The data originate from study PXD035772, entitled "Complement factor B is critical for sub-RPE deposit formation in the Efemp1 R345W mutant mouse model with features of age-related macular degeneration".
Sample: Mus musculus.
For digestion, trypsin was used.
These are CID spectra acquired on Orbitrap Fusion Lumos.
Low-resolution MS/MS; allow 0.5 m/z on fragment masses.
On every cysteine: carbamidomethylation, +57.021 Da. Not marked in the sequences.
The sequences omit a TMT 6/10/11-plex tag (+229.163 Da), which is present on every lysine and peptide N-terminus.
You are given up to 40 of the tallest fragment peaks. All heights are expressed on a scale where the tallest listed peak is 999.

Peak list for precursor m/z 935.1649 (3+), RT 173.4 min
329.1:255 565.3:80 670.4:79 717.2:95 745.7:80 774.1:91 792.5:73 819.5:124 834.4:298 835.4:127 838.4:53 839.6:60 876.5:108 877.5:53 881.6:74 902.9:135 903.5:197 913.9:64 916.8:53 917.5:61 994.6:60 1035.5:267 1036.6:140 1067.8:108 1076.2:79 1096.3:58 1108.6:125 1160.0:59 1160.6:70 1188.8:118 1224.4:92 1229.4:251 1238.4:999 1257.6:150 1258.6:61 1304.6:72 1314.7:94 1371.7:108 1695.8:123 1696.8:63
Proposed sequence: YGAAGGLGGPGGLGGPGGLGGPGGLGGAGVPGR (90%)
Modifications: only the fixed ones
Elemental formula: C119[13C]4H196N37[15N]O37
Bond coverage: 12 of 32
Measured neutral mass: 2802.473 Da
Order not fixed by the main ion series: Y1-L7, G9-L13, P16-L19, P22-L25, G27-A28, P31-R33
Peak identities:
mz,ion
329.1,y(3)
670.4,y(8)
717.2,y(18)^2+
745.7,y(19)^2+
774.1,y(20)^2+
819.5,b(7)
839.6,b(19)-18^2+
876.5,b(8)
877.5,b(8) M+1
994.6,y(12)
1067.8,b(25)^2+
1096.3,b(26)^2+
1108.6,y(14)
1160.6,b(28)^2+
1188.8,b(29)^2+
1229.4,b(30)-18^2+
1238.4,b(30)^2+
1257.6,b(13)
1258.6,b(13) M+1
1314.7,b(14)
1371.7,b(15)
1695.8,b(19)
1696.8,b(19) M+1